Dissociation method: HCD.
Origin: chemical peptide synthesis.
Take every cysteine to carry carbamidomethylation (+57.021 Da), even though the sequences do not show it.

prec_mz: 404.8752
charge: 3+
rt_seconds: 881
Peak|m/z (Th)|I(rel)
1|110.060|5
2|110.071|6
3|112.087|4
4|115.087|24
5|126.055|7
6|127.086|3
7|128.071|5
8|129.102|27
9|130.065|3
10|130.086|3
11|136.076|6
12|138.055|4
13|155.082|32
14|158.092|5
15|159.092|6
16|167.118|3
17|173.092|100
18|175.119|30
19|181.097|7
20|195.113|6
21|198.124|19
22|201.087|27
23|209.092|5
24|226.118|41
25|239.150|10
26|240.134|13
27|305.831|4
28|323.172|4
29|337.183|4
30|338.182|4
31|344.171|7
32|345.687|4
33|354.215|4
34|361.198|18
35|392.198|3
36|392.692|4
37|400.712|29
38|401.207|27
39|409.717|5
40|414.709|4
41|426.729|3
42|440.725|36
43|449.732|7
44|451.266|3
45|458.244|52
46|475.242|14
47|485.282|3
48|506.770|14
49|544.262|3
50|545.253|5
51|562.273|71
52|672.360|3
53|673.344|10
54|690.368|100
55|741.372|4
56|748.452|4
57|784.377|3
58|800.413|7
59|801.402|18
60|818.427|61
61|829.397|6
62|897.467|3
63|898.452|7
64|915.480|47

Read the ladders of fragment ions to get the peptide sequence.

The neutral mass is 1211.604 Da for the 3+ precursor at m/z 404.8752.

Beginning at water plus a proton (19.018), read the y ions from the C-terminus:
y1 175.119: +156.101 = R
y2 361.198: +186.079 = W
y3 475.242: +114.044 = N
y4 562.273: +87.031 = S
y5 690.368: +128.095 = K
y6 818.427: +128.059 = Q
y7 915.480: +97.053 = P
Delta (MH+ - last y): 297.13 = a gap that this step does not resolve

These singly charged ions give only part of the sequence: [297.13]PQKSNWR.

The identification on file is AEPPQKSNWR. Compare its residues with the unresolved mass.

- AEP: calculated 297.132, observed 297.13
The peptide's calculated mass is 1211.605 Da.

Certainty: firm
Interpreted peaks:
112.087  imm R-NH3
158.092  y1-NH3
159.092  imm W
167.118  internal-PP-CO
173.092  a2
175.119  y1
195.113  internal-PP
198.124  internal-PQ-CO
201.087  b2
226.118  internal-PQ
305.831  y7+++
323.172  internal-PPQ
338.182  y8+++
344.171  y2-NH3
345.687  y5++
354.215  internal-PQK
361.198  y2
400.712  y6-H2O++
401.207  y6-NH3++
409.717  y6++
449.732  y7-NH3++
451.266  internal-PPQK
458.244  y7++
475.242  y3
506.770  y8++
544.262  y4-H2O
562.273  y4
672.360  y5-H2O
673.344  y5-NH3
690.368  y5
741.372  internal-PQKSNW
800.413  y6-H2O
801.402  y6-NH3
818.427  y6
897.467  y7-H2O
898.452  y7-NH3
915.480  y7